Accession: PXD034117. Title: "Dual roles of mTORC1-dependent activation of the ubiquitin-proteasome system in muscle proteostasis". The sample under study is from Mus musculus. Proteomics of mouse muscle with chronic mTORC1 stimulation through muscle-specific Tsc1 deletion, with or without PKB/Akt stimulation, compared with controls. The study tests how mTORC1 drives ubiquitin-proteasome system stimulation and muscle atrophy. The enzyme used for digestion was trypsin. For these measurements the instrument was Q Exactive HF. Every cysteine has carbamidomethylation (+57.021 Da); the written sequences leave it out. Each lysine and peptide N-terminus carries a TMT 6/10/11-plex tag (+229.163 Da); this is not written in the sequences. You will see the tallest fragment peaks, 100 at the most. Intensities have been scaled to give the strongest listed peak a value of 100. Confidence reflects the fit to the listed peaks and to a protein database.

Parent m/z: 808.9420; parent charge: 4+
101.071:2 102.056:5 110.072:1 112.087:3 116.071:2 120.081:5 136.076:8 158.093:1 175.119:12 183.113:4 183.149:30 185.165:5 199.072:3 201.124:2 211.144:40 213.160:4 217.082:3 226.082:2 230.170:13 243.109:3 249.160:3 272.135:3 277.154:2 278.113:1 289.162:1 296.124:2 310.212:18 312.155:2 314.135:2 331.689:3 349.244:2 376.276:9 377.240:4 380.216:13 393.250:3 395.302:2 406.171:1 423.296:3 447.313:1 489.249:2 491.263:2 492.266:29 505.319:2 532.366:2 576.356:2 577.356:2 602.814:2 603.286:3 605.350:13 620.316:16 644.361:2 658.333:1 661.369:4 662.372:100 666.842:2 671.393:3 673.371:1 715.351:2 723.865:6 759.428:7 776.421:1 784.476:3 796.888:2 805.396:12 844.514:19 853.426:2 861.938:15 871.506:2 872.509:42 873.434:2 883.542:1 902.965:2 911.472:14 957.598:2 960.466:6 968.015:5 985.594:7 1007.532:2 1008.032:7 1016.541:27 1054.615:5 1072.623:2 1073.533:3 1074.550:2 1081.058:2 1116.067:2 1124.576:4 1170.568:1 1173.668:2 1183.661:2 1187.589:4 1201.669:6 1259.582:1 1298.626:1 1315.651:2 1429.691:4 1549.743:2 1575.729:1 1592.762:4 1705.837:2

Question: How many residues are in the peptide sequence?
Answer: The peptide is 26 residues long.

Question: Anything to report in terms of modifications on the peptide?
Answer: Nope.

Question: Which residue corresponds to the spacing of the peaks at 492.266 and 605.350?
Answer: A difference of 113.084 is observed; it matches leucine or isoleucine (L/I), residue mass 113.084.

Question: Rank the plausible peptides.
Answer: {"FDLGPLLSEPLVLYNQNLSNRPSFNR": 0.99}

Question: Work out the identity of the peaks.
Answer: 662.372: b4, 872.509: b6, 211.144: int(PL), 183.149: int(PL-28), 492.266: b2, 1016.541: y17^2, 844.514: a6, 310.212: int(PLV), 620.316: y5, 861.938: y14^2, 911.472: y15^2, 605.350: b3, 230.170: tag ion, 805.396: y13^2, 175.119: y1, 136.076: Imm-Y, 759.428: b5, 985.594: b7, 1008.032: y17-17^2, 960.466: y8-17, 1201.669: b9, 723.865: y12^2, 102.056: Imm-E, 968.015: y16^2, 1054.615: b8-18, 120.081: Imm-F, 185.165: int(LV-28), 1187.589: y10-17, 183.113: int(LS-18), 213.160: int(LV), 1429.691: y12-17, 1124.576: y19^2, 1592.762: y13-17, 377.240: b1, 423.296: int(PLVL), 112.087: Imm-R-17, 199.072: int(SE-18), 272.135: y2-17, 217.082: int(SE), 243.109: int(NQ), 603.286: y5-17, 249.160: int(LY-28), 796.888: y13-17^2, 201.124: int(LS), 577.356: a3, 1072.623: b8, 349.244: a1, 1183.661: b9-18, 101.071: Imm-Q, 644.361: b4-18, 1173.668: a9, 1315.651: y11-17, 902.965: y15-17^2, 853.426: y14-17^2, 873.434: y7-17, 1705.837: y14-17, 277.154: int(LY), 1081.058: y18^2, 314.135: int(SEP), 602.814: y10^2, 666.842: y11^2, 296.124: int(SEP-18), 957.598: a7, 1116.067: y19-17^2, 1007.532: y17-18^2, 489.249: y8^2, 715.351: y12-17^2, 289.162: y2, 278.113: int(YN), 658.333: y11-17^2, 158.093: y1-17, 776.421: y6, 406.171: int(YNQ)